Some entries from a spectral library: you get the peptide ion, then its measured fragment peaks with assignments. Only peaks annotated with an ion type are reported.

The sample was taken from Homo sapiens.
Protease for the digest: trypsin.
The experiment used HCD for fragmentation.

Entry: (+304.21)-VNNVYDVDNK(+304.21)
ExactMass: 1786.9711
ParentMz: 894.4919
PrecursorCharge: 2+
productMz: [305.215, 731.437, 632.369, 1009.534, 565.364, 451.320, 404.284, 703.439, 779.463, 680.390, 1057.551, 376.288, 518.328, 1223.626]
i: [100, 79, 76, 67, 65, 63, 59, 47, 44, 40, 34, 31, 22, 21]
ann: ["tag ion", "b4+", "b3+", "b6+", "y2+", "y1+", "b1+", "a4+", "y4+", "y3+", "y6+", "a1+", "b2+", "b8+"]
ID confidence: 99%

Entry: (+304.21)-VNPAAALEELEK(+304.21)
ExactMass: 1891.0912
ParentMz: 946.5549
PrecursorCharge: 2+
productMz: [451.320, 404.284, 518.326, 305.215, 757.454, 828.490, 376.289, 686.415, 580.363, 693.447, 1374.781, 1135.651, 951.532, 822.489, 941.574, 1064.616, 1199.657, 1070.616, 1206.689, 490.332, 212.102, 615.380, 169.097]
i: [100, 75, 73, 62, 37, 35, 35, 34, 29, 23, 22, 21, 20, 20, 19, 17, 17, 15, 15, 12, 11, 10, 10]
ann: ["y1+", "b1+", "b2+", "tag ion", "b5+", "b6+", "a1+", "b4+", "y2+", "y3+", "y10+", "y7+", "y5+", "y4+", "b7+", "y6+", "b9+", "b8+", "y8+", "a2+", "internal NP", "b3+", "internal PA"]
ID confidence: 99%

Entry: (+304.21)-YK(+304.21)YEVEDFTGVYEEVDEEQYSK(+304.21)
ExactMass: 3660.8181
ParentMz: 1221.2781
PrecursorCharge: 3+
productMz: [768.415, 538.352, 920.984, 701.415, 451.322, 970.519, 841.951, 912.482, 1202.582, 829.473, 305.215, 646.380, 596.846, 892.476, 911.978, 1087.559, 958.517, 710.900, 136.076, 812.448, 1052.053, 468.278, 422.155, 293.113, 1192.689]
i: [100, 75, 65, 51, 46, 33, 33, 33, 29, 27, 27, 25, 25, 24, 24, 23, 21, 18, 16, 14, 14, 12, 12, 12, 12]
ann: ["b7++", "y2+", "b10++", "y3+", "y1+", "b11++", "b8++", "b10-H2O++ isotope", "y7+", "y4+", "tag ion", "b5++", "b4++", "b9++", "b10-H2O++", "y6+", "y5+", "b6++", "imm. Y", "y4-NH3+", "b12++", "b1+", "internal YEE", "internal YE", "b4+"]
ID confidence: 99%

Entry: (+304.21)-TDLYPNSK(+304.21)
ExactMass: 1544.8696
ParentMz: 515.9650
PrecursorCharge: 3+
productMz: [136.076, 521.292, 451.322, 635.376, 634.374, 305.215, 652.396, 538.356, 212.103, 749.451, 797.439, 606.381, 769.444, 366.718]
i: [100, 73, 56, 44, 43, 37, 24, 21, 17, 12, 12, 9, 7, 6]
ann: ["imm. Y", "b2+", "y1+", "y3-NH3+", "b3+", "tag ion", "y3+", "y2+", "internal PN", "y4+", "b4+", "a3+", "a4+", "y4-NH3++"]
ID confidence: 99%